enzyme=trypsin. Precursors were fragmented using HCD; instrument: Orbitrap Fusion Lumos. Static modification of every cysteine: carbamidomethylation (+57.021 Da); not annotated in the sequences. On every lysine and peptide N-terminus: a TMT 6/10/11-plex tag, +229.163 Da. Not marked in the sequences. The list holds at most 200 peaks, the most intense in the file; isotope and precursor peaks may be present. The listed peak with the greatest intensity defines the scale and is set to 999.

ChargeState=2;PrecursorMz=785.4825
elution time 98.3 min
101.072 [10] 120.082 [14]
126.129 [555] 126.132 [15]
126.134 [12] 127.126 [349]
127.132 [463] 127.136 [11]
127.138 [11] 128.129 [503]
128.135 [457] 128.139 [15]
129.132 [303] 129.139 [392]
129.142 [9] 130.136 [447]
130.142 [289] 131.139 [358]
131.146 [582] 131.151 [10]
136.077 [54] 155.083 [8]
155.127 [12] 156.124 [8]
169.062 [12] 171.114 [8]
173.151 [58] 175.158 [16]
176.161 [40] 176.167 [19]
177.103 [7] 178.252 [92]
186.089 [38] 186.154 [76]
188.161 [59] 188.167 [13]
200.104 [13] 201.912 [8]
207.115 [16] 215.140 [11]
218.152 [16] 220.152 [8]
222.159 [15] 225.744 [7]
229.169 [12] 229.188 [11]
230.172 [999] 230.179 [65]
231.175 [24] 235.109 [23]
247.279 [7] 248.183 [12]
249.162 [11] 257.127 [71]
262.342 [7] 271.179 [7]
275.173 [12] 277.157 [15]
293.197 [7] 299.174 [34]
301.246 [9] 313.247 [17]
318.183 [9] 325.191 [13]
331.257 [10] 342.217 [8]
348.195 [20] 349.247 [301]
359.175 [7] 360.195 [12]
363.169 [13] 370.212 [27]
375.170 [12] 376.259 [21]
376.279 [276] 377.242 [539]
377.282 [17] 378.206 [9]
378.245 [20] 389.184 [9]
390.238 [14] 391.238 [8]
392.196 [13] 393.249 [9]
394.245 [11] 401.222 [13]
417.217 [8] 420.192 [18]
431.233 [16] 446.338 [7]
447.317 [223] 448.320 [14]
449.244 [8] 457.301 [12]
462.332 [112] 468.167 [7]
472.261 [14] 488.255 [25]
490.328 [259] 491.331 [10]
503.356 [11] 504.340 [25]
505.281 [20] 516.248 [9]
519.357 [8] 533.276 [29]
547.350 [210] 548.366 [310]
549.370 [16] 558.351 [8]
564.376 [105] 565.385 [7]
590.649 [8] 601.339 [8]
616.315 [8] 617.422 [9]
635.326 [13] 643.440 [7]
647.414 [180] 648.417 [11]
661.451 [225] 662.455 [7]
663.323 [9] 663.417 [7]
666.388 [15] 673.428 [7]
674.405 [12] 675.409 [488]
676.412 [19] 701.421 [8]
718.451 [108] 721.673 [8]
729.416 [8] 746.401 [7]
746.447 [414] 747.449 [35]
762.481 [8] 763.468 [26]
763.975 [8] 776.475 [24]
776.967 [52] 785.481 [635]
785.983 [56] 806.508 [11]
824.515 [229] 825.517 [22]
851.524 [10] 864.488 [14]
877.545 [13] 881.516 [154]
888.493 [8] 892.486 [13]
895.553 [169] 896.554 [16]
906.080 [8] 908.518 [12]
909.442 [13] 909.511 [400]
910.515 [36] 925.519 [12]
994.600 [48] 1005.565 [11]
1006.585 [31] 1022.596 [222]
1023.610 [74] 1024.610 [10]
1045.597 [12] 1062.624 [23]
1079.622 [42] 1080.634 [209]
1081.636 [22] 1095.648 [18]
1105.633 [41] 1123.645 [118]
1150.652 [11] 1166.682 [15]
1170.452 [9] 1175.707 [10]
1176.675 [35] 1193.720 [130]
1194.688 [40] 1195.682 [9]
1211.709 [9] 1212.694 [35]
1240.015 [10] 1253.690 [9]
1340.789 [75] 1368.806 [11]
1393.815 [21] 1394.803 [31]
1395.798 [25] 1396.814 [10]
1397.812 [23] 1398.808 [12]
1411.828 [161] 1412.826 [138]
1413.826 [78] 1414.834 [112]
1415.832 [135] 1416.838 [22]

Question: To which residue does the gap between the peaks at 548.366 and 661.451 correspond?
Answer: Subtraction gives 113.085, which matches the residue mass of leucine or isoleucine (L/I) (113.084).

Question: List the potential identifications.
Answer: FLGQAYLTAK
Assignment confidence: secure

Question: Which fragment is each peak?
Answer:
101.072 → Q immonium
120.082 → F immonium
126.129 → reporter ion
126.132 → reporter ion
126.134 → reporter ion
127.126 → reporter ion
127.132 → reporter ion
127.136 → reporter ion
127.138 → reporter ion
128.129 → reporter ion
128.135 → reporter ion
128.139 → reporter ion
129.132 → reporter ion
129.139 → reporter ion
129.142 → reporter ion
130.136 → reporter ion
130.142 → reporter ion
131.139 → reporter ion
131.146 → reporter ion
131.151 → reporter ion
136.077 → Y immonium
171.114 → LG internal
186.089 → GQ internal
200.104 → QA internal
207.115 → AY-CO internal
215.140 → LT internal
230.172 → cleaved tag
231.175 → cleaved tag iso1
235.109 → AY internal
249.162 → YL-CO internal
257.127 → GQA internal
277.157 → YL internal
299.174 → LGQ internal
348.195 → AYL internal
349.247 → a1
360.195 → YLT-H2O internal
363.169 → QAY internal
370.212 → LGQA internal
376.279 → y1
377.242 → b1
377.282 → y1 iso1
378.206 → YLT internal
378.245 → b1 iso1
420.192 → GQAY internal
447.317 → y2
448.320 → y2 iso1
449.244 → AYLT internal
462.332 → a2
490.328 → b2
491.331 → b2 iso1
519.357 → a3
547.350 → b3
548.366 → y3
549.370 → y3 iso1
643.440 → y4-H2O
647.414 → a4
648.417 → a4 iso1
661.451 → y4
662.455 → y4 iso1
675.409 → b4
676.412 → b4 iso1
718.451 → a5
729.416 → b5-NH3
746.447 → b5
747.449 → b5 iso1
776.475 → parent-H2O²⁺
776.967 → parent-NH3²⁺
785.481 → parent²⁺
785.983 → parent²⁺ iso1
806.508 → y5-H2O
824.515 → y5
825.517 → y5 iso1
877.545 → y6-H2O
881.516 → a6
892.486 → b6-NH3
895.553 → y6
896.554 → y6 iso1
909.511 → b6
910.515 → b6 iso1
994.600 → a7
1005.565 → b7-NH3
1006.585 → y7-NH3
1022.596 → b7
1062.624 → y8-H2O
1080.634 → y8
1081.636 → y8 iso1
1095.648 → a8
1105.633 → b8-H2O
1123.645 → b8
1166.682 → a9
1175.707 → y9-H2O
1176.675 → b9-H2O
1193.720 → y9
1194.688 → b9
1195.682 → b9 iso1

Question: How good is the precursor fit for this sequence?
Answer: The computed m/z is 785.4739; the error is therefore +11.0 ppm.